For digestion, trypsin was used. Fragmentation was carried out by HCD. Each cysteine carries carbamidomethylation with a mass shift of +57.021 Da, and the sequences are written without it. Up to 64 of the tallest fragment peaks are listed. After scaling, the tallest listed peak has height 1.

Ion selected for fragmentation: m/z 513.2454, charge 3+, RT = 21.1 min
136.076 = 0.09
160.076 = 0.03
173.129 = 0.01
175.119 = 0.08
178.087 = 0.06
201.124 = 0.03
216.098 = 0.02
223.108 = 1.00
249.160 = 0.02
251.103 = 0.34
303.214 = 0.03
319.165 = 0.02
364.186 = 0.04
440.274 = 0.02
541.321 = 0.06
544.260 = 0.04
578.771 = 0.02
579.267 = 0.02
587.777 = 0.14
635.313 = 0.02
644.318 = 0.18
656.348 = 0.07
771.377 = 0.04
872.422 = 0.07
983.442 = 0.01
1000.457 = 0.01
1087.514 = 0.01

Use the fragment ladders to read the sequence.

For the precursor at m/z 513.2454 in charge state 3+, the neutral mass is 1536.714 Da.

We read the y series from the C-terminus, starting from water plus a proton (19.018):
y1 175.119: +156.101 = R
y2 303.214: +128.095 = K
y3 440.274: +137.060 = H
y4 541.321: +101.047 = T
y5 656.348: +115.027 = D
y6 771.377: +115.029 = maybe D
y7 872.422: +101.045 = T
y9 1087.514: +215.092 = a gap, perhaps N + T, or Q + S
Remaining mass between the last y ion and MH+: 450.21 = a stretch that the mass alone does not identify

Take a proton (1.007) as the start and read the b series from the N-terminus:
b2 251.103: +250.096 = a gap, perhaps S + Y
b3 364.186: +113.083 = L/I

Joining the ladders at b 364.186 and y 1087.514: 87.03 = S

These steps get as far as <250.096>LS<215.092>T<115.029>DTHKR, leaving the gaps open. I and L are not distinguished.

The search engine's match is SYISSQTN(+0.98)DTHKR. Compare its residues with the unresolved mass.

250.096: SY, 250.095 by calculation
215.092: SQ, 215.091 by calculation
115.029: N(+0.98), 115.027 by calculation
Peptide mass: 1536.717 Da (calculated).

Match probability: 0.99
Fragment assignments:
- a2, 223.11
- b2, 251.10
- y11++, 644.32
- y10++, 587.78
- imm Y, 136.08
- y1, 175.12
- y7, 872.42
- y5, 656.35
- y4, 541.32
- y9++, 544.26
- y6, 771.38
- b3, 364.19
- internal-IS, 201.12
- y2, 303.21
- y10-NH3++, 579.27
- internal-SQ, 216.10
- y3, 440.27
- y11-H2O++, 635.31
- y10-H2O++, 578.77
- internal-IS-CO, 173.13
- y9, 1087.51